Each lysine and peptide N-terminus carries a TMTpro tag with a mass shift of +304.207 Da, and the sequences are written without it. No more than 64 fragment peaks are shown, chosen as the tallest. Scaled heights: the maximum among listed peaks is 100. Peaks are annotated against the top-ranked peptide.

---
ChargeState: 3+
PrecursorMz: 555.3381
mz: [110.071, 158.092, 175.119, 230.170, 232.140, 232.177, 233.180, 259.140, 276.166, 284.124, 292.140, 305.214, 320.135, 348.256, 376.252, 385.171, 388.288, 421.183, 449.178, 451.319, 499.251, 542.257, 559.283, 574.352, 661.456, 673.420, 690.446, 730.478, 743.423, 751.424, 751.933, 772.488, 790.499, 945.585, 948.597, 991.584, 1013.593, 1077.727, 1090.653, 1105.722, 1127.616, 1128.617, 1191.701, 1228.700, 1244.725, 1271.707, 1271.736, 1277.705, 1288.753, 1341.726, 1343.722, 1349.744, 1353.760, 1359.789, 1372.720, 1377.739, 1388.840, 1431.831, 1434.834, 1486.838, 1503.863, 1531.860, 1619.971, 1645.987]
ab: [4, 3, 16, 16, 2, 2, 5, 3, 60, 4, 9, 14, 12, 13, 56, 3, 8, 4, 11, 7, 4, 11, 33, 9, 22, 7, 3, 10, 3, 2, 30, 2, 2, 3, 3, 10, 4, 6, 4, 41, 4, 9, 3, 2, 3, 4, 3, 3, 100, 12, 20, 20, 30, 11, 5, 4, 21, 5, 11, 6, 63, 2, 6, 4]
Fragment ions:
m/z 158.092: y1-17
m/z 175.119: y1
m/z 259.140: y2-17
m/z 276.166: y2
m/z 284.124: internal PGE
m/z 305.214: whole tag
m/z 348.256: a1
m/z 376.252: b1
m/z 385.171: internal PGET
m/z 542.257: y5-17
m/z 559.283: y5
m/z 574.352: b3
m/z 673.420: b4
m/z 730.478: internal PTVK
m/z 991.584: y6
m/z 1077.727: a5
m/z 1090.653: y7
m/z 1105.722: b5
m/z 1191.701: y8
m/z 1271.736: y9-17
m/z 1288.753: y9
m/z 1388.840: b8
Top candidate: APTVKPGETR
Est. probability: 0.99
Alternative assignments: -
Mods: only the fixed ones; Molecular formula: C61[13C]14H128N16[15N]4O21; Matched intensity: 53%; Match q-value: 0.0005; Stretches of unproven order: P6-E8

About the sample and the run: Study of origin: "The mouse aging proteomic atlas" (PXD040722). Sample origin: Mus musculus. The protein sample was treated with trypsin for digestion. What were the spectra measured on? Orbitrap Fusion Lumos.